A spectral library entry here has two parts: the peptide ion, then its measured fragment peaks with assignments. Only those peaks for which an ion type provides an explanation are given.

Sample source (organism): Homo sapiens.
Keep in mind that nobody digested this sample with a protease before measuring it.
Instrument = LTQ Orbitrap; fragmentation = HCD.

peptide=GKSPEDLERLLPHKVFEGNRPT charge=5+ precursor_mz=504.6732
110.071 32 imm. H
120.080 71 imm. F
169.097 21 b2-NH3+
186.123 77 b2+
199.107 18 y2-H2O+
217.118 26 y2+
255.144 24 b3-H2O+
273.155 22 b3+
373.219 20 y3+
487.261 38 y4+
506.755 11 b9++
524.281 19 y9++
544.282 100 y5+
592.807 13 y10++
616.342 24 b16+++
641.337 19 y11++
655.314 20 y6-H2O+
673.324 37 y6+
717.382 18 y18+++
717.715 30 y18+++ iso1
749.732 9 y19+++
820.393 81 y7+
901.451 12 y8-H2O+
919.460 58 y8+
1047.555 14 y9+
ID confidence: very strong, 99%